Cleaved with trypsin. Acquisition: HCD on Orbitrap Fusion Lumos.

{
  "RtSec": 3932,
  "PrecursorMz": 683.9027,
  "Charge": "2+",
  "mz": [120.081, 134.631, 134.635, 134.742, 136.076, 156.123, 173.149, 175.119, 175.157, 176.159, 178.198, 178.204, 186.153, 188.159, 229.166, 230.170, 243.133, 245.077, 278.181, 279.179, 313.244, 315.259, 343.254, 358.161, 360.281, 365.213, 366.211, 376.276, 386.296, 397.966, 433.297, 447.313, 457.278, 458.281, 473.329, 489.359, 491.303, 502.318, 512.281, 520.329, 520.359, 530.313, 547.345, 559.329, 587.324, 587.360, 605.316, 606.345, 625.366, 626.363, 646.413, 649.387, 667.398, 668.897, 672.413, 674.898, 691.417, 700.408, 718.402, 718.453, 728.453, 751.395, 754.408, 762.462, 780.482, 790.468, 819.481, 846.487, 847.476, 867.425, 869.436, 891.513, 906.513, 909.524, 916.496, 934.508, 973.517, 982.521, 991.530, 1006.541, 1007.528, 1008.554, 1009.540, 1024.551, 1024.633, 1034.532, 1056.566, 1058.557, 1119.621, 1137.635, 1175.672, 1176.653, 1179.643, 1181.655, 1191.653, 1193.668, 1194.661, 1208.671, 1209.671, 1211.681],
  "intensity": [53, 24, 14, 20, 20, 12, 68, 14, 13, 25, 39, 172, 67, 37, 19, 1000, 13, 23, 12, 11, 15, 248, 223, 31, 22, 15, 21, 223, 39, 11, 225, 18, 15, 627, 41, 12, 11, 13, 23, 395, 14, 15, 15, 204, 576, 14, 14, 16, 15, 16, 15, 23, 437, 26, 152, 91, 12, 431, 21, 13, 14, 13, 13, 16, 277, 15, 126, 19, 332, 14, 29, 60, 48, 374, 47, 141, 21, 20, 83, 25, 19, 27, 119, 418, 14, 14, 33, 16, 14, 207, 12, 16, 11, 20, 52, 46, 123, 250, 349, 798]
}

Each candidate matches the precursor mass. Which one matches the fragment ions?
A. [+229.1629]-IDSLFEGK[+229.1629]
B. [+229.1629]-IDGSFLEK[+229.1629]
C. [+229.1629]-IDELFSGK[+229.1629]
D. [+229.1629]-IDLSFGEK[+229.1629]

Answer: C

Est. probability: 99%
Assigned peaks: {"230.170": "tag ion", "458.281": "b2", "587.324": "b3", "667.398": "y4", "700.408": "b4", "1024.551": "y7", "520.329": "y3", "909.524": "y6", "847.476": "b5", "780.482": "y5", "315.259": "a1", "433.297": "y2", "376.276": "y1", "343.254": "b1", "559.329": "a3", "672.413": "a4", "934.508": "b6", "819.481": "a5", "674.898": "parent-H2O^2", "991.530": "b7", "891.513": "y6-H2O", "120.081": "immonium F", "906.513": "a6", "916.496": "b6-H2O", "358.161": "internal-DEL", "1006.541": "y7-H2O", "649.387": "y4-H2O", "245.077": "internal-DE", "973.517": "b7-H2O", "1007.528": "y7-NH3", "502.318": "y3-H2O", "243.133": "internal-EL"}